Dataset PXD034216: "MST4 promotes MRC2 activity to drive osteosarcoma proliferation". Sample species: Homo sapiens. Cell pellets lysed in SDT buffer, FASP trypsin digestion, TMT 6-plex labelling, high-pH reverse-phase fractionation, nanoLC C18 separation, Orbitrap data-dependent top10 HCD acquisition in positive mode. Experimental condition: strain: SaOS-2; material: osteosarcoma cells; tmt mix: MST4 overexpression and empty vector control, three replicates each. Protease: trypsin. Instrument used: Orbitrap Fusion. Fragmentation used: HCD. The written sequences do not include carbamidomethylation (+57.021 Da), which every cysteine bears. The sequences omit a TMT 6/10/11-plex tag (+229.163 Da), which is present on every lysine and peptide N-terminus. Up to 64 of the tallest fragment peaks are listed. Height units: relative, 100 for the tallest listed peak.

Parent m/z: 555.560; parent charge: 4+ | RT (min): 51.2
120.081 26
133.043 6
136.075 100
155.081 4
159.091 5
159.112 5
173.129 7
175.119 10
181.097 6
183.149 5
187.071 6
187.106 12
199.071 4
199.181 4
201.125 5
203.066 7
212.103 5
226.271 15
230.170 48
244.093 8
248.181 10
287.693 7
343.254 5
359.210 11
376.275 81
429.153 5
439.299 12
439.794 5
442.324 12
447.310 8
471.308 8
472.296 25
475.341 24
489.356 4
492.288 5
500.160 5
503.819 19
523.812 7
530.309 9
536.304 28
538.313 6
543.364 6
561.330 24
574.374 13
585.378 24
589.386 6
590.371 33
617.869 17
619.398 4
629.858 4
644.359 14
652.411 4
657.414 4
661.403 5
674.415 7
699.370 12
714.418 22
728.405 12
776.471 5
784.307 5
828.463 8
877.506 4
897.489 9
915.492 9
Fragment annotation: 376.275: y1; 475.341: y2; 590.371: y3; 776.471: y5; 877.506: y6; 359.210: b1; 472.296: b2; 585.378: b3; 714.418: b4; 828.463: b5; 915.492: b6; 644.359: y11-NH3++; 897.489: b6-H2O; 244.093: internal-DAG; 230.170: tag ion
Proposed peptide: ELIENSLDAGATSVDVK
Certainty: 0.99
Modifications: only the fixed ones; Cleavages seen: 11 of 16; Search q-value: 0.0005; Source protein: PMS1 protein homolog 1 (PMS1, P54277); Neutral mass: 2218.211 Da